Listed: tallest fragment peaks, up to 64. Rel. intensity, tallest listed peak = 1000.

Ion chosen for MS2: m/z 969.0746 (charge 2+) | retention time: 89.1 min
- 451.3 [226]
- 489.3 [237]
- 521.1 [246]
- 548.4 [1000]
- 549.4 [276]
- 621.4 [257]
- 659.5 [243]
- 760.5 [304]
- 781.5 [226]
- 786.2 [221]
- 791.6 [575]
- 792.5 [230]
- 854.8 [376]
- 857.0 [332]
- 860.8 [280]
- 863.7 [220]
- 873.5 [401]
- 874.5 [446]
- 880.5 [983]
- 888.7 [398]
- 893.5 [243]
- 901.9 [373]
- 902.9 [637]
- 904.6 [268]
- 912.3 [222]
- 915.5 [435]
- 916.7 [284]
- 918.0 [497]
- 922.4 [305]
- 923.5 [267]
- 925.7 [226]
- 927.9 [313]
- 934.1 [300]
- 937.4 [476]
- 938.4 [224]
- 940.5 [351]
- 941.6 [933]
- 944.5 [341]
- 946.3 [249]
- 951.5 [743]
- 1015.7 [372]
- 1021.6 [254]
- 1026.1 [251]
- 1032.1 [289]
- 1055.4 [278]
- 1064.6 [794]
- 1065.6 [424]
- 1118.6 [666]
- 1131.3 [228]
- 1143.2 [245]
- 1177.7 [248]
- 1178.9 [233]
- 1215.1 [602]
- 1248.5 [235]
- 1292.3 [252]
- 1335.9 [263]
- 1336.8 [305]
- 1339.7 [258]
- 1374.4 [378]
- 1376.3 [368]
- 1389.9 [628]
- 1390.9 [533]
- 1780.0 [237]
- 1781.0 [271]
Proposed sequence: [+304.2071]-AILSAIAAMNEPK[+304.2071] [secure, 99%]
Modifications: a TMTpro tag on the N-terminus and a TMTpro tag on K13; Calculated monoisotopic mass: 1936.1313 Da; Matched intensity: 29%; Backbone bonds with an ion: 9 of 12; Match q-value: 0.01; Taxon: Homo sapiens; Peptide ends: one end was not made by the enzyme; Order taken from the database: S4-A5, N10-E11
Fragment annotation:
- y1, 451.3
- b2, 489.3
- y2, 548.4
- y2 isotope, 549.4
- y3-H2O or y10-H2O++, 659.5
- b5, 760.5
- y12++, 781.5
- y4, 791.6
- y4 isotope, 792.5
- b6, 873.5
- b8, 1015.7
- y7, 1064.6
- y7 isotope, 1065.6
- y8, 1177.7
- y10, 1335.9
- b11, 1389.9
- b11 isotope, 1390.9

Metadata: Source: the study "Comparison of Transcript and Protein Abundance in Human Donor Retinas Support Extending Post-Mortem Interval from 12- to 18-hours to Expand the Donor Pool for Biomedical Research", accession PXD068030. The sample originates from Homo sapiens. Recorded for this sample: material: retina (macular punch inferior to fovea); mixed in multiplex: post-mortem interval 12 h and 18 h, 7 donors; fraction: high pH fraction 50% acetonitrile. The proteins were cleaved with trypsin. Precursors were fragmented using CID; instrument: Orbitrap Eclipse. Fragment tolerance: 0.5 m/z.